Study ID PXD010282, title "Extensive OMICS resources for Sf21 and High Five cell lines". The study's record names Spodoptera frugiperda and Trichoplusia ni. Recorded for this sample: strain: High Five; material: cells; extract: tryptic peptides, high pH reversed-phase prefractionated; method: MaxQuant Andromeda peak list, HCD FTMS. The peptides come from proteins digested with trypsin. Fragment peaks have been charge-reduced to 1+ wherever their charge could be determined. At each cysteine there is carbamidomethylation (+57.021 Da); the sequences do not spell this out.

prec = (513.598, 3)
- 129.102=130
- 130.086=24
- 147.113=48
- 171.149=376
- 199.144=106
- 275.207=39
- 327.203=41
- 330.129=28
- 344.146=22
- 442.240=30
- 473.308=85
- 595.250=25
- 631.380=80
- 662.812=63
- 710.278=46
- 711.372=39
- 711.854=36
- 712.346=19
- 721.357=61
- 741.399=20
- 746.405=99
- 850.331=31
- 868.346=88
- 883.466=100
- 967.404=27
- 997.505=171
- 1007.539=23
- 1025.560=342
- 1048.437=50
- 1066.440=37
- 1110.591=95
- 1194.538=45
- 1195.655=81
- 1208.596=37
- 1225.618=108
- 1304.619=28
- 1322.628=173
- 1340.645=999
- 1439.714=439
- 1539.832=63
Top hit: VVDDINHDGTPTKK
Posterior probability: 99%
Lower-ranked matches: -
Modifications: none | Elemental formula: C65H107N19O24 | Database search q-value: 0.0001 | Protein match: Phospholipase B-like (LOC113499113, A0A7E5W3S0) | Protein's organism: Trichoplusia ni | Neutral mass: 1537.772 Da | Order not fixed by the main ion series: G9-T10, P11-T12
Interpreted peaks:
- 129.102=130 "y_1-H2O"
- 130.086=24 "y_1-NH3"
- 147.113=48 "y_1"
- 171.149=376 "a_2"
- 199.144=106 "b_2"
- 275.207=39 "y_2"
- 327.203=41 "PTK internal"
- 330.129=28 "VDD internal"
- 344.146=22 "DDI internal"
- 442.240=30 "y_8++"
- 473.308=85 "y_4"
- 595.250=25 "unassigned"
- 631.380=80 "y_6"
- 662.812=63 "unassigned"
- 710.278=46 "unassigned"
- 711.372=39 "unassigned"
- 711.854=36 "y_13-NH3++"
- 712.346=19 "unassigned"
- 721.357=61 "unassigned"
- 741.399=20 "unassigned"
- 746.405=99 "y_7"
- 850.331=31 "unassigned"
- 868.346=88 "unassigned"
- 883.466=100 "y_8"
- 967.404=27 "unassigned"
- 997.505=171 "y_9"
- 1007.539=23 "unassigned"
- 1025.560=342 "unassigned"
- 1048.437=50 "unassigned"
- 1066.440=37 "unassigned"
- 1110.591=95 "y_10"
- 1194.538=45 "unassigned"
- 1195.655=81 "unassigned"
- 1208.596=37 "y_11-NH3"
- 1225.618=108 "y_11"
- 1304.619=28 "unassigned"
- 1322.628=173 "y_12-H2O"
- 1340.645=999 "y_12"
- 1439.714=439 "y_13"
- 1539.832=63 "unassigned"